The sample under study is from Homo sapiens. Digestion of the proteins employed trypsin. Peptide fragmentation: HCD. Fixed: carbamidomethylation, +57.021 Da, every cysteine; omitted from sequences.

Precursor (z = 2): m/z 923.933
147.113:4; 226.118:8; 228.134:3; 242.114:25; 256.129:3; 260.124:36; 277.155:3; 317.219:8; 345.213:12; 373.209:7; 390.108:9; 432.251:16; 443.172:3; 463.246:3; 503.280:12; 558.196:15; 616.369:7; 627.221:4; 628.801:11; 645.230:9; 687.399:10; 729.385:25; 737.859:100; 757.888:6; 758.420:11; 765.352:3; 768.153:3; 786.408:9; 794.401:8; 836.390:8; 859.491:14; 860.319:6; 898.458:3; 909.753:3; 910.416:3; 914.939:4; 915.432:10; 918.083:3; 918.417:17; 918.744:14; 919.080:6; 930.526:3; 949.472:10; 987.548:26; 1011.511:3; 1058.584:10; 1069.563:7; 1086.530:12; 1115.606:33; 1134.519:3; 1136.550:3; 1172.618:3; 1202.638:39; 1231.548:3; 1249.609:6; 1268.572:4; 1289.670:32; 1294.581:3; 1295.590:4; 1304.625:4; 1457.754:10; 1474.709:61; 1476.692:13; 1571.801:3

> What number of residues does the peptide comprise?
Its length is 21 residues.

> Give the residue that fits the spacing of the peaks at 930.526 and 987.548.
The separation is 57.022, consistent with glycine (G) at residue mass 57.021.

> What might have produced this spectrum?
DCGGPASSGAGATAALADGLK
Reliability: confident

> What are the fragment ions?
147.113 -> y1; 226.118 -> internal GPA; 256.129 -> internal PAS; 317.219 -> y3; 390.108 -> b4; 503.280 -> y5; 558.196 -> b6; 616.369 -> y6; 627.221 -> b7-H2O; 645.230 -> b7; 687.399 -> y7; 729.385 -> y17^2; 757.888 -> y18^2; 786.408 -> y19^2; 859.491 -> y9; 860.319 -> b10; 914.939 -> precursor-H2O^2; 930.526 -> y10; 987.548 -> y11; 1058.584 -> y12; 1115.606 -> y13; 1202.638 -> y14; 1289.670 -> y15; 1457.754 -> y17; 1571.801 -> y19

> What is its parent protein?
Zinc finger protein 608 (ZNF608, Q9ULD9), residues 64 to 84.

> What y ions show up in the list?
y1, y3, y5, y6, y7, y9, y10, y11, y12, y13, y14, y15, y17, y18 and y19.

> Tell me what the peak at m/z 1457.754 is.
The peak at m/z 1457.754 is the ion y17, which here means the last 17 residues (PASSGAGATAALADGLK), charge 1+.